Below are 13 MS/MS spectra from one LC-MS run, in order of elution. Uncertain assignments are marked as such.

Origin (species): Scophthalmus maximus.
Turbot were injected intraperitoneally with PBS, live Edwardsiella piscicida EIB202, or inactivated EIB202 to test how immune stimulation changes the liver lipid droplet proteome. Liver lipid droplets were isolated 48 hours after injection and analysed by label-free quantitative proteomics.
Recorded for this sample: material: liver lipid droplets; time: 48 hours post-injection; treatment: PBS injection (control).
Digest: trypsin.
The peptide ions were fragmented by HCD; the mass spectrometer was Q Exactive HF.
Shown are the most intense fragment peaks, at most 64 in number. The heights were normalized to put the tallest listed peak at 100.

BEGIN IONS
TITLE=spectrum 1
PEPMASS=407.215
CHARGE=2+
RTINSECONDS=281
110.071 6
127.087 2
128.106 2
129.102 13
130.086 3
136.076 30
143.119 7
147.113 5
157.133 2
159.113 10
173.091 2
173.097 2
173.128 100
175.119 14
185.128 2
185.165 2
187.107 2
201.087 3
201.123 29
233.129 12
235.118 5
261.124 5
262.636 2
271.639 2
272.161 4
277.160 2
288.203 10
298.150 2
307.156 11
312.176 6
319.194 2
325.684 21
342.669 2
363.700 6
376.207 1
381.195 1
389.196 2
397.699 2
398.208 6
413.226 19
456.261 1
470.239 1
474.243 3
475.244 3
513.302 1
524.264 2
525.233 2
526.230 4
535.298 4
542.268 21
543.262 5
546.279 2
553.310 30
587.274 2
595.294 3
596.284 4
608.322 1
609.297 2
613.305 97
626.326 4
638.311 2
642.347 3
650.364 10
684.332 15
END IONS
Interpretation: SLAETHR
Estimated probability: 99%
Bonds covered: 6 of 6; Neutral mass: 812.415 Da; Specificity: one end was not made by the enzyme
Labelled peaks: 110.071 -> imm H | 157.133 -> int(LA-CO) | 173.091 -> int(AE-CO) | 173.128 -> a2 | 175.119 -> y1 | 185.128 -> int(LA) | 201.087 -> int(AE) | 201.123 -> b2 | 262.636 -> y4-H2O^2+ | 271.639 -> y4^2+ | 272.161 -> b3 | 298.150 -> y5-H2O^2+ | 307.156 -> y5^2+ | 312.176 -> y2 | 363.700 -> y6^2+ | 398.208 -> prec-H2O^2+ | 413.226 -> y3 | 542.268 -> y4 | 595.294 -> y5-H2O | 596.284 -> y5-NH3 | 613.305 -> y5

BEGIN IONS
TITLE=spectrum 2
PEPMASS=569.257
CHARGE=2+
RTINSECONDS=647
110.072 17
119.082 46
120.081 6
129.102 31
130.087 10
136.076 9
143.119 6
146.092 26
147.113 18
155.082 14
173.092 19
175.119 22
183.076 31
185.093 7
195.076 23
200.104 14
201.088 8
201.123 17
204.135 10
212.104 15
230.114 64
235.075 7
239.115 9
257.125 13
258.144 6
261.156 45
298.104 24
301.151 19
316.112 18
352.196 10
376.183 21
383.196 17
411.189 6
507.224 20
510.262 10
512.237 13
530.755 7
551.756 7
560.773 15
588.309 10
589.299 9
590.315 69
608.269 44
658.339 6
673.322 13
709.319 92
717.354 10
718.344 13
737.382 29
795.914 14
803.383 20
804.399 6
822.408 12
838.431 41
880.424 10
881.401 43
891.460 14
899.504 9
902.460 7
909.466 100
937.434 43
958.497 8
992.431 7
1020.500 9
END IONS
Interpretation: EADITTMD(+57.02)GK
Estimated probability: 60%
Close rivals: EADITTM(+57.02)DGK (5%); another sequence or form (35%)
Same sequence; the site is what is uncertain.
Neutral mass: 1136.499 Da
Labelled peaks (best match): 129.102 -> y1-H2O | 130.087 -> y1-NH3 | 147.113 -> y1 | 173.092 -> a2 | 183.076 -> b2-H2O | 201.088 -> b2 | 204.135 -> y2 | 298.104 -> b3-H2O | 316.112 -> b3 | 376.183 -> y3 | 411.189 -> b4-H2O | 507.224 -> y4 | 512.237 -> b5-H2O | 608.269 -> y5 | 709.319 -> y6 | 804.399 -> y7-H2O | 822.408 -> y7 | 937.434 -> y8

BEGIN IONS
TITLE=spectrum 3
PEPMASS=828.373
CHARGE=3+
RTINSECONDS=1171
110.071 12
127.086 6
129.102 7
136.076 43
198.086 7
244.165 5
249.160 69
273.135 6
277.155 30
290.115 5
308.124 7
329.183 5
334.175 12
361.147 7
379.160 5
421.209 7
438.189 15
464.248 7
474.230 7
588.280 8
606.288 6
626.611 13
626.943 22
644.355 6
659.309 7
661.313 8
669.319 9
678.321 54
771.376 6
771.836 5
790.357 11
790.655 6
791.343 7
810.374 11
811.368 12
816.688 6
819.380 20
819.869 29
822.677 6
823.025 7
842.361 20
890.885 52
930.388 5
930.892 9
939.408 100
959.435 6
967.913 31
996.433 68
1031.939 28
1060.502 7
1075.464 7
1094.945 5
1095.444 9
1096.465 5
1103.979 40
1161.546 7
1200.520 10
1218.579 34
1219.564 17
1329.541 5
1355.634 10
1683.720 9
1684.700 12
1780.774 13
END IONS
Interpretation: LYGSAGGPPPEGAESEH(+57.02)EERDEL
Estimated probability: 60%
Close rivals: LYGSAGGPPPEGAESE(+57.02)HEERDEL (10%); another sequence or form (30%)
Same sequence; the site is what is uncertain.
Neutral mass: 2482.097 Da
Labelled peaks (best match): 110.071 -> imm H | 136.076 -> imm Y | 249.160 -> a2 | 277.155 -> b2 | 290.115 -> int(YGS-H2O) | 308.124 -> int(YGS) | 334.175 -> b3 | 379.160 -> int(YGSA) | 421.209 -> b4 | 474.230 -> b5-H2O | 588.280 -> b7-H2O | 606.288 -> b7 | 661.313 -> y5 | 790.357 -> y6 | 842.361 -> y14^2+ | 890.885 -> y15^2+ | 930.892 -> y16-NH3^2+ | 939.408 -> y16^2+ | 967.913 -> y17^2+ | 996.433 -> y18^2+ | 1031.939 -> y19^2+ | 1075.464 -> y20^2+ | 1095.444 -> y21-NH3^2+ | 1096.465 -> y8-NH3 | 1103.979 -> y21^2+ | 1200.520 -> y9 | 1329.541 -> y10 | 1683.720 -> y14 | 1780.774 -> y15

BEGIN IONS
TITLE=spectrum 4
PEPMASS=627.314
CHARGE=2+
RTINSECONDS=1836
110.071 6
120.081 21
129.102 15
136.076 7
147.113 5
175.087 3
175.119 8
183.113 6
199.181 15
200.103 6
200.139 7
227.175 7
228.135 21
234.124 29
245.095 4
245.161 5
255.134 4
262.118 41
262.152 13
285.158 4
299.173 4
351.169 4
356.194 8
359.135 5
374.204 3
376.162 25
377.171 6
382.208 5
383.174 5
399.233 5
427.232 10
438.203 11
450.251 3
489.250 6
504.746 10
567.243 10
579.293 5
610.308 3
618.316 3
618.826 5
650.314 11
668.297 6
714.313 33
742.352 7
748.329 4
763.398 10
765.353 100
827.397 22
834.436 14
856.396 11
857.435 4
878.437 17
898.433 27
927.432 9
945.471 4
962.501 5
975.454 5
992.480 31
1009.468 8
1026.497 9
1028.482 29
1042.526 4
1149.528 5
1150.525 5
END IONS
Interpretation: AGVQAIFESM(+15.99)GK
Estimated probability: 99%
Bonds covered: 8 of 11; Neutral mass: 1252.613 Da; Specificity: one end was not made by the enzyme
Labelled peaks: 120.081 -> imm F | 129.102 -> y1-H2O | 147.113 -> y1 | 200.139 -> a3 | 228.135 -> b3 | 285.158 -> int(GVQ) | 299.173 -> int(VQA) | 351.169 -> y3 | 356.194 -> b4 | 374.204 -> y4-CH4SO | 399.233 -> a5 | 427.232 -> b5 | 438.203 -> y4 | 504.746 -> y9-H2O^2+ | 567.243 -> y5 | 618.316 -> prec-H2O^2+ | 650.314 -> y6-CH4SO | 714.313 -> y6 | 763.398 -> y7-CH4SO | 827.397 -> y7 | 834.436 -> y8-CH4SO | 898.433 -> y8 | 1009.468 -> y9-NH3 | 1026.497 -> y9

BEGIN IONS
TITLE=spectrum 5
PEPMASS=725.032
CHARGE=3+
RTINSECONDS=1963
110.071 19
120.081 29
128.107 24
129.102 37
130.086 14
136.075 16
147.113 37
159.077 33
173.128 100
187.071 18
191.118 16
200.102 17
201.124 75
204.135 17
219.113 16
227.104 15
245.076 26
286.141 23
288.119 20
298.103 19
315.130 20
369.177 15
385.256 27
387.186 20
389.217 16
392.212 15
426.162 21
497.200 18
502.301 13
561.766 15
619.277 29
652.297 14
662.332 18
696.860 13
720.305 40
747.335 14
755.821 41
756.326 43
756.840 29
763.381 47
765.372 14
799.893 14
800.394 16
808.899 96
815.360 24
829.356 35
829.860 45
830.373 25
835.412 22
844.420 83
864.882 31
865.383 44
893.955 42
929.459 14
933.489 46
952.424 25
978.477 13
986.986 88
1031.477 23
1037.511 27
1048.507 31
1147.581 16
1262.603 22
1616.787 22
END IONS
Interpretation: VTN(+0.98)AVAPEKDVDGLTC(+57.02)INAGK
Estimated probability: 98%
Bonds covered: 16 of 20; Neutral mass: 2172.074 Da
Labelled peaks: 129.102 -> y1-H2O | 130.086 -> y1-NH3 | 147.113 -> y1 | 159.077 -> int(N(+0.98)A-CO) | 173.128 -> a2 | 187.071 -> int(N(+0.98)A) | 201.124 -> b2 | 204.135 -> y2 | 227.104 -> int(PE) | 286.141 -> int(N(+0.98)AV) | 288.119 -> int(TN(+0.98)A) | 369.177 -> b4-H2O | 387.186 -> b4 | 389.217 -> y4 | 502.301 -> y5 | 662.332 -> y6 | 696.860 -> b14-H2O^2+ | 763.381 -> y7 | 765.372 -> b8-H2O | 799.893 -> y15-H2O^2+ | 800.394 -> y15-NH3^2+ | 808.899 -> y15^2+ | 835.412 -> y16-H2O^2+ | 844.420 -> y16^2+ | 893.955 -> y17^2+ | 929.459 -> y18^2+ | 933.489 -> y9 | 978.477 -> y19-NH3^2+ | 986.986 -> y19^2+ | 1031.477 -> y10-NH3 | 1037.511 -> y20^2+ | 1048.507 -> y10 | 1147.581 -> y11 | 1262.603 -> y12 | 1616.787 -> y15

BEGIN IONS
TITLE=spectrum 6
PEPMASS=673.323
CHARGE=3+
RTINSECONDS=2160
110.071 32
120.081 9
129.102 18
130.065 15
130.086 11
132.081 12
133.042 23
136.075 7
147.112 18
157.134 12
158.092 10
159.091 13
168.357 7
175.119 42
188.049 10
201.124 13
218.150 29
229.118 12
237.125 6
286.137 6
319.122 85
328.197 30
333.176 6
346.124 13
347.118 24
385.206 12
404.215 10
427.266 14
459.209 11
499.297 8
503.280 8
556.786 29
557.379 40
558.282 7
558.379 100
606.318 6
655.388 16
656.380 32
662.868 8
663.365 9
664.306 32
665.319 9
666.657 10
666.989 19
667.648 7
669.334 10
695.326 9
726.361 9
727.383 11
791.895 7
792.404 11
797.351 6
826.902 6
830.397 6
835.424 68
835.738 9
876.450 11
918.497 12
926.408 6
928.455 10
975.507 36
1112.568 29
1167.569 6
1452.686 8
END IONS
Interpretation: C(+57.02)WSEELVHGSSIQVADAK picked at isotope +2
Estimated probability: 99%
Bonds covered: 14 of 17; Neutral mass: 2016.947 Da (M+2 peak)
Labelled peaks: 110.071 -> imm H | 129.102 -> y1-H2O | 130.086 -> y1-NH3 | 133.042 -> a1 | 147.112 -> y1 | 159.091 -> imm W | 201.124 -> y2-NH3 | 218.150 -> y2 | 286.137 -> int(VAD) | 319.122 -> a2 | 333.176 -> y3 | 346.124 -> int(SEE) | 347.118 -> b2 | 404.215 -> y4 | 459.209 -> int(SEEL) | 503.280 -> y5 | 556.786 -> y11^2+ | 606.318 -> y12^2+ | 662.868 -> y13^2+ | 663.365 -> y13^2+ M+1 | 666.657 -> prec-H2O^3+ | 666.989 -> prec-NH3^3+ | 727.383 -> y14^2+ | 791.895 -> y15^2+ | 826.902 -> y16-NH3^2+ | 835.424 -> y16^2+ | 918.497 -> y9 | 926.408 -> b17-H2O^2+ | 928.455 -> y17^2+ | 975.507 -> y10 | 1112.568 -> y11

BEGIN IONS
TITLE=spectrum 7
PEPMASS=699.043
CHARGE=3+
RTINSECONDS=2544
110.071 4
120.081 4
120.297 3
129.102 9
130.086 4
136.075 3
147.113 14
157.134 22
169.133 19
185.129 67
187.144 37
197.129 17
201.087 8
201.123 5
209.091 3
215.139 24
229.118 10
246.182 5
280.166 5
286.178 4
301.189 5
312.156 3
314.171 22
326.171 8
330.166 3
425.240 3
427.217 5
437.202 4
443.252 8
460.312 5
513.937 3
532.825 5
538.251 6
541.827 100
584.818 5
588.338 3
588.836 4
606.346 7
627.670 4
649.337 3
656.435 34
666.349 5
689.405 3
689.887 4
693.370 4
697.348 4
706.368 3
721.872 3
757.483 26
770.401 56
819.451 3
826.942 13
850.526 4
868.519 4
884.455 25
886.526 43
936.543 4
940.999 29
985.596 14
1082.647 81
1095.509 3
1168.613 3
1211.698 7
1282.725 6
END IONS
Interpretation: TLIDLPGHDSLRPQYLEK
Estimated probability: 90%
Bonds covered: 6 of 17; Neutral mass: 2094.107 Da; Specificity: one end was not made by the enzyme
Labelled peaks: 110.071 -> imm H | 129.102 -> y1-H2O | 130.086 -> y1-NH3 | 136.075 -> imm Y | 147.113 -> y1 | 187.144 -> a2 | 197.129 -> b2-H2O | 215.139 -> b2 | 326.171 -> int(DLP) | 425.240 -> b4-H2O | 443.252 -> b4 | 627.670 -> y16^3+ | 721.872 -> y12^2+ | 770.401 -> y13^2+ | 826.942 -> y14^2+ | 884.455 -> y15^2+ | 940.999 -> y16^2+

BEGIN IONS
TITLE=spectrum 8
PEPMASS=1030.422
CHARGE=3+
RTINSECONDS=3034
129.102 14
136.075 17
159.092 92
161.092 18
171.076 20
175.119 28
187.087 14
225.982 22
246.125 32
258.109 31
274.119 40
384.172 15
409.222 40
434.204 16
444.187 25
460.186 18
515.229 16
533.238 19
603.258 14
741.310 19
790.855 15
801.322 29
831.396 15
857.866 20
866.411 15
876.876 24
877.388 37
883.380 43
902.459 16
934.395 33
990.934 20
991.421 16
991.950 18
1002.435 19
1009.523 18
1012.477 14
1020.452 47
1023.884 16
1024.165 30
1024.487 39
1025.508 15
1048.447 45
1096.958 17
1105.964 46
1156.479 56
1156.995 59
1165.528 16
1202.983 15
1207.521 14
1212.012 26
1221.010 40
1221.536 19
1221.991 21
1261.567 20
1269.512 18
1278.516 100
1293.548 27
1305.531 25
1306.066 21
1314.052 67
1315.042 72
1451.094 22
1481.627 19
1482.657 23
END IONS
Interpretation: STSWADETDDLDGDVSTSWHTEEDSFR picked at isotope +1
Estimated probability: 99%
Bonds covered: 16 of 26; Neutral mass: 3088.244 Da (M+1 peak)
Labelled peaks: 159.092 -> imm W | 161.092 -> a2 | 171.076 -> b2-H2O | 175.119 -> y1 | 246.125 -> int(SW-CO) | 258.109 -> b3-H2O | 274.119 -> int(SW) | 409.222 -> y3 | 444.187 -> b4-H2O | 460.186 -> int(SWAD) | 515.229 -> b5-H2O | 533.238 -> b5 | 741.310 -> y12^2+ | 790.855 -> y13^2+ | 876.876 -> y15^2+ | 883.380 -> y7 | 934.395 -> y16^2+ | 990.934 -> y17^2+ | 1002.435 -> y8-H2O | 1020.452 -> y8 | 1048.447 -> y18^2+ | 1096.958 -> y19-H2O^2+ | 1105.964 -> y19^2+ | 1156.479 -> y20^2+ | 1212.012 -> y21-H2O^2+ | 1221.010 -> y21^2+ | 1269.512 -> y22-H2O^2+ | 1278.516 -> y22^2+ | 1293.548 -> y10 | 1305.531 -> y23-NH3^2+ | 1314.052 -> y23^2+ | 1481.627 -> y12

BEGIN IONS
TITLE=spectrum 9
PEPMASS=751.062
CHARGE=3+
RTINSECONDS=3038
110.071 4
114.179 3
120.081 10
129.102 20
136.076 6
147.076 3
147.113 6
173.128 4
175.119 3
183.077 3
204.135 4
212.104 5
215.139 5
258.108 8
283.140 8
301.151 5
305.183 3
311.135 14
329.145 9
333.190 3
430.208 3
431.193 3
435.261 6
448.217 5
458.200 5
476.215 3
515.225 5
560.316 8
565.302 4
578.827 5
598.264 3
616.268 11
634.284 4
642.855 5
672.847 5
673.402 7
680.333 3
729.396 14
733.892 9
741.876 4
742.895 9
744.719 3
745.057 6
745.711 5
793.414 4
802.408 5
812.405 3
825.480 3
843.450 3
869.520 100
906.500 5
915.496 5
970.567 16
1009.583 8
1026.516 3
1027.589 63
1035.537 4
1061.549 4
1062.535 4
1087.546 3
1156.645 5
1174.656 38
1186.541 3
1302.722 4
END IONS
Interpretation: KADC(+57.02)TLLIGDKELLDLM(+15.99)TGK picked at isotope +1
Estimated probability: 90%
Bonds covered: 12 of 19; Neutral mass: 2250.164 Da (M+1 peak)
Labelled peaks: 129.102 -> y1-H2O | 147.113 -> y1 | 204.135 -> y2 | 305.183 -> y3 | 565.302 -> y5 | 672.847 -> b12^2+ | 680.333 -> y6 | 729.396 -> b13^2+ | 744.719 -> prec-H2O^3+ | 745.057 -> prec-NH3^3+ | 793.414 -> y7 | 802.408 -> b7 | 843.450 -> b15^2+ | 906.500 -> y8 | 915.496 -> b8 | 1035.537 -> y9 | 1061.549 -> y19^2+ | 1087.546 -> b10

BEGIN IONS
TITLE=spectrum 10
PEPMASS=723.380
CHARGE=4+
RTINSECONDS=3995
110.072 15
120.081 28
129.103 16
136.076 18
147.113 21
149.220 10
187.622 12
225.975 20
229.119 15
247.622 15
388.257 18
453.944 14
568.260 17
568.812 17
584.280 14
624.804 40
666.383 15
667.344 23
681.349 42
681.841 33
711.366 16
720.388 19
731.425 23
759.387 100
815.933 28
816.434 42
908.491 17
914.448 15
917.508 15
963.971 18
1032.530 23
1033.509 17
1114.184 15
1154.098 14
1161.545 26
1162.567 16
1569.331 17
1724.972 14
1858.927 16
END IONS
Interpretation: YNHMPQIHNILVGLVENGETELLQK picked at isotope +1
Estimated probability: 45%
Close rivals: YNHMPQIHNILVGLVEN(+0.98)GETELLQK (40%)
The 1 Da shift has two readings: isotope or deamidation.
Neutral mass: 2889.491 Da (M+1 peak)
Labelled peaks (best match): 110.072 -> imm H | 129.103 -> y1-H2O | 136.076 -> imm Y | 147.113 -> y1 | 229.119 -> int(VE) | 388.257 -> y3 | 568.260 -> b9^2+ | 624.804 -> b10^2+ | 681.349 -> b11^2+ | 731.425 -> y6 | 759.387 -> b13^2+ | 815.933 -> b14^2+ | 816.434 -> b14^2+ M+1 | 917.508 -> y8

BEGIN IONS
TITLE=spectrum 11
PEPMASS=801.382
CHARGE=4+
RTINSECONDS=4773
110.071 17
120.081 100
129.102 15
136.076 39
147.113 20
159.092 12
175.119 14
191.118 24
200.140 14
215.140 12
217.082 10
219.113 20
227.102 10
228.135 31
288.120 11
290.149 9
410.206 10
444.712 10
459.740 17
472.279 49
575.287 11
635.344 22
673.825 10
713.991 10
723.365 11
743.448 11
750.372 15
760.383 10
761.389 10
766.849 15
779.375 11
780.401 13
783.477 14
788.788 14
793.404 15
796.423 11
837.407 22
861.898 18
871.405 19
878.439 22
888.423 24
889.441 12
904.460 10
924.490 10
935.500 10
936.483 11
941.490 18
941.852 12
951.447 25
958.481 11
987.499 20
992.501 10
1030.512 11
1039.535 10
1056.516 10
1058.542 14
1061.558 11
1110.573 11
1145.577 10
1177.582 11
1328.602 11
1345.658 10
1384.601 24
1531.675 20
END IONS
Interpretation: AFAGDIANQVATDAVQVFGGN(+0.98)GFNSDYPVEK
Estimated probability: 90%
Bonds covered: 15 of 30; Neutral mass: 3201.499 Da
Labelled peaks: 120.081 -> imm F | 129.102 -> y1-H2O | 136.076 -> imm Y | 147.113 -> y1 | 191.118 -> a2 | 200.140 -> int(QV-CO) | 217.082 -> int(TD) | 219.113 -> b2 | 228.135 -> int(QV) | 288.120 -> int(ATD) | 290.149 -> b3 | 410.206 -> y7-H2O^2+ | 472.279 -> y4 | 575.287 -> b6 | 635.344 -> y5 | 750.372 -> y6 | 837.407 -> y7 | 871.405 -> b9-NH3 | 888.423 -> b9 | 951.447 -> y8 | 987.499 -> b10 | 1058.542 -> b11 | 1328.602 -> b14-NH3 | 1345.658 -> b14 | 1384.601 -> y13 | 1531.675 -> y14

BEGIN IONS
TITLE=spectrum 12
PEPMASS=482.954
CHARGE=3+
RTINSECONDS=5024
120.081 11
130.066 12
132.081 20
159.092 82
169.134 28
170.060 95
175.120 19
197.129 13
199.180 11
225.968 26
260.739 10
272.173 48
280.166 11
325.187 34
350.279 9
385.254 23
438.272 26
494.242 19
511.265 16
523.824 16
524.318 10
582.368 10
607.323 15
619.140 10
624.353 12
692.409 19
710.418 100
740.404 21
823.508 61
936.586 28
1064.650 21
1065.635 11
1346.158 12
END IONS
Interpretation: WPVQLLET(-18.01)LLPR
Estimated probability: 70%
Close rivals: WPVQLLE(-18.01)TLLPR (20%)
Same sequence; the site is what is uncertain.
Neutral mass: 1445.840 Da
Labelled peaks (best match): 159.092 -> imm W | 169.134 -> int(PV-CO) | 175.120 -> y1 | 197.129 -> int(PV) | 272.173 -> y2 | 325.187 -> int(PVQ) | 385.254 -> y3 | 438.272 -> int(PVQL) | 494.242 -> b4-NH3 | 511.265 -> b4 | 523.824 -> y9-H2O^2+ | 524.318 -> y9-NH3^2+ | 582.368 -> y10^2+ | 607.323 -> b5-NH3 | 624.353 -> b5 | 692.409 -> y6-H2O | 710.418 -> y6 | 823.508 -> y7 | 936.586 -> y8 | 1064.650 -> y9

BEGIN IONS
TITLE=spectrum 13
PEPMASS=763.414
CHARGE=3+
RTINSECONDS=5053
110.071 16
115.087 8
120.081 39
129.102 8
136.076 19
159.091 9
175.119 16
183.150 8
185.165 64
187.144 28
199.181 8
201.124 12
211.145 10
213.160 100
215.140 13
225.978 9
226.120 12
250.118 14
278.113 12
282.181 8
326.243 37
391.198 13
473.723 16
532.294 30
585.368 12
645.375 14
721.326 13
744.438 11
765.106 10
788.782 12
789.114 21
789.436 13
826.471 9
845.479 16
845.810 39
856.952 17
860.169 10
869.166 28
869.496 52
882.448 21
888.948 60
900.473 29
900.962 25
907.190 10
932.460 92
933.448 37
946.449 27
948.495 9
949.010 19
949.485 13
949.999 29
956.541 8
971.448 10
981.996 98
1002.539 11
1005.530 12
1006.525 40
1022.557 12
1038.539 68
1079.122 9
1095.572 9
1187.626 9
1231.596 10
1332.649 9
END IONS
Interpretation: VLIVSPELQDAVEEVLPM(+15.99)LR with a sodium ion in place of a proton (+21.982 Da) (unlocalised)
Estimated probability: 85%
Close rivals: another sequence or form (15%)
Neutral mass: 2287.220 Da
Labelled peaks: 175.119 -> y1 | 183.150 -> int(LP-CO) | 185.165 -> a2 | 211.145 -> int(LP) | 213.160 -> b2 | 326.243 -> b3 | 532.294 -> y4 | 645.375 -> y5 | 744.438 -> y6 | 888.948 -> y15^2+ | 932.460 -> y16^2+ | 949.999 -> y17-CH4SO^2+ | 981.996 -> y17^2+ | 1038.539 -> y18^2+ | 1187.626 -> b11